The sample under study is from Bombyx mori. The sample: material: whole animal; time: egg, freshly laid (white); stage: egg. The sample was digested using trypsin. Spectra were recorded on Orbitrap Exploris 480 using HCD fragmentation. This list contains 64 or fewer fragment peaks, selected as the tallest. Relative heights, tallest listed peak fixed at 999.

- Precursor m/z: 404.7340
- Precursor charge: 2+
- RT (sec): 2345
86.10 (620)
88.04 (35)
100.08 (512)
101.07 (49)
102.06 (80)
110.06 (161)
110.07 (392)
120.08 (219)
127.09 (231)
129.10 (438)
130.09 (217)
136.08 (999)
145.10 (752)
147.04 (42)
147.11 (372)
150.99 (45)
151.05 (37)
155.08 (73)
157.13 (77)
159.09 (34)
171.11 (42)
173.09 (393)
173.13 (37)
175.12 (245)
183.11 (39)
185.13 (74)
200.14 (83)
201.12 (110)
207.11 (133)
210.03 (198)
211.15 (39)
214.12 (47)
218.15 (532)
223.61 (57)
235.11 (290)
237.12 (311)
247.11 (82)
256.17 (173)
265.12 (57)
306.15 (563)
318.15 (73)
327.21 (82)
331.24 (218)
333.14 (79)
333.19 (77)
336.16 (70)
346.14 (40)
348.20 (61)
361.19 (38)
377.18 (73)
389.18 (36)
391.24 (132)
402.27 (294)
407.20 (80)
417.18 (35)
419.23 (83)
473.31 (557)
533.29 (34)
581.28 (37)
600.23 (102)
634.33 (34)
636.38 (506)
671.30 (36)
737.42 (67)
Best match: ATYAAIAK
ID confidence: near certain, 99%
Elemental formula: C37H61N9O11; Monoisotopic mass: 807.4491 Da; Precursor error: +5.4 ppm; Matched intensity: 72%; Bond coverage: 7 of 7; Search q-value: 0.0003; Protein: Small ribosomal subunit protein uS5 (RpS2, Q5UAP3); Observed mass: 807.453 Da; Order not fixed by the main ion series: none
Peak identities:
136.08,immonium Y
145.10,a2
86.10,immonium L/I
306.15,int YAA
473.31,y5
218.15,y2
636.38,y6
129.10,y1-H2O
173.09,b2
147.11,y1
237.12,int TY-CO
402.27,y4
235.11,int YA
331.24,y3
130.09,y1-NH3
256.17,int AAI
207.11,int YA-CO
201.12,y2-NH3
419.23,int YAAI
200.14,y2-H2O
247.11,int TY-H2O
327.21,int AAIA
407.20,b4
157.13,int AI-CO
185.13,int AI
318.15,b3-H2O
155.08,b2-H2O
336.16,b3
737.42,y7
265.12,int TY
389.18,b4-H2O